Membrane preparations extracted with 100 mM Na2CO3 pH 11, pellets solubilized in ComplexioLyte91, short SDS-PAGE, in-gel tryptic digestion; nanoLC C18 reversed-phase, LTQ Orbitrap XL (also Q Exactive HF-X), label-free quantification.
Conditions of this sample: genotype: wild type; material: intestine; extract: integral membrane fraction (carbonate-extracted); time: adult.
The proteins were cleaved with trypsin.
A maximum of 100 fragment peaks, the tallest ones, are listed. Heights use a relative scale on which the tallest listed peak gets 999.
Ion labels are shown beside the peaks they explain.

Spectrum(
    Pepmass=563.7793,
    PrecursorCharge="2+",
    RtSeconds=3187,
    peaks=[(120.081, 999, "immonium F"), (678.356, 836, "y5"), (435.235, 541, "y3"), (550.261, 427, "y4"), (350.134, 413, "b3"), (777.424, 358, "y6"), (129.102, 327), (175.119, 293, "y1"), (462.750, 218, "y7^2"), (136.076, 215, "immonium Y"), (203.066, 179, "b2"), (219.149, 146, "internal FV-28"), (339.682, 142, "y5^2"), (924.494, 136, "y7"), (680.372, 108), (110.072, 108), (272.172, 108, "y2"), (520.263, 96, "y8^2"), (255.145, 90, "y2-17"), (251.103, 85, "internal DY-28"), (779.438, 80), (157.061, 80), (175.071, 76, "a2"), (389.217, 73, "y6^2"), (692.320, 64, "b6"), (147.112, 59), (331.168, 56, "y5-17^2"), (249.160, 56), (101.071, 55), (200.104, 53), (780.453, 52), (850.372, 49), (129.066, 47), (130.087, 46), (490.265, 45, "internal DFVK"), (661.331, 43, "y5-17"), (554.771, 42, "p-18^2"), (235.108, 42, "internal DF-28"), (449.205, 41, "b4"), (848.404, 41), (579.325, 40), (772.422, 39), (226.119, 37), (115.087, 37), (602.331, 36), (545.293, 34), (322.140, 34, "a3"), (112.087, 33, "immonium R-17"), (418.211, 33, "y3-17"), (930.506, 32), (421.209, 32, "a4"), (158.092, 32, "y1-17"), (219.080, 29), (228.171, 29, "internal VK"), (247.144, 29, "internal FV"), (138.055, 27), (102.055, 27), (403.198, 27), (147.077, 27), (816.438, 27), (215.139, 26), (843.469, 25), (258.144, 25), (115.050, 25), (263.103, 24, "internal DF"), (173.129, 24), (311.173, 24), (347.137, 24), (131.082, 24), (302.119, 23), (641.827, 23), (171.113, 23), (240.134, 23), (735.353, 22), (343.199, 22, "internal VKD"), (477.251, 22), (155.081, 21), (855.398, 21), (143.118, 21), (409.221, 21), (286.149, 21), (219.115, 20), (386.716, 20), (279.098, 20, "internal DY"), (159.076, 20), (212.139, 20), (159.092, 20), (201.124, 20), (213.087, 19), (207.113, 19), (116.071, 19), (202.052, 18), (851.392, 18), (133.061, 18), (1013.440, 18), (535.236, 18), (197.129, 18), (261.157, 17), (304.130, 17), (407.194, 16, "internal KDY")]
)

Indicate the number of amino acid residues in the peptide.
The peptide is 9 residues long.

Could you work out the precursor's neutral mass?
From (m/z − 1.00728) × 2 we get 1125.544 Da.

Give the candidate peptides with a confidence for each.
SDFVKDYPR
Probability correct: 0.99
Other contenders: none

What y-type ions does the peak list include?
y1, y2, y3, y4, y5, y6, y7 and y8.